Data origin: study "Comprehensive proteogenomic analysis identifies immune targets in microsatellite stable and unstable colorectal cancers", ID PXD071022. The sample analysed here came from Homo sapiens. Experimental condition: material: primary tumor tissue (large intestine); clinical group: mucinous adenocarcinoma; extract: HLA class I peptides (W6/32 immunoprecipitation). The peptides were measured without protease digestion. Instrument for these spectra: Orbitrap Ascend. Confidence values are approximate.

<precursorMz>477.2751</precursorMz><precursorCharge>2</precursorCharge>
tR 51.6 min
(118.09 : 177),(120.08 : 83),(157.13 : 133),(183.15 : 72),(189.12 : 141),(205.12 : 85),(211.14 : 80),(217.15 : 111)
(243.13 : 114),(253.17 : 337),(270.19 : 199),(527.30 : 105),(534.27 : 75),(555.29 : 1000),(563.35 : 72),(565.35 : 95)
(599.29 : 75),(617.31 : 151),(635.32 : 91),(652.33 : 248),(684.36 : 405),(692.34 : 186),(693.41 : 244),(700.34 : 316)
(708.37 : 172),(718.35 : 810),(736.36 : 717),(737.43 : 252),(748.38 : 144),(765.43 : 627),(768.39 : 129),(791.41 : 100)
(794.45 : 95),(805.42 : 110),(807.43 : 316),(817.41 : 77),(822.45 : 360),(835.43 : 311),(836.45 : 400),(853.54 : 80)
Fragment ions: 118.09 = y1 | 189.12 = y2 | 527.30 = a5 | 555.29 = b5 | 635.32 = b6-NH3 | 737.43 = a7 | 765.43 = b7
Putative IDs:
#1 RETPAPLAV | secure, 99%
Calculated monoisotopic mass: 952.5342 Da
Error: +1.5 ppm
Share of listed intensity explained: 26%
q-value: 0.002
Source protein: Intersectin-1 (ITSN1, Q15811)
Position in protein: 830-838
Precursor neutral mass: 952.536 Da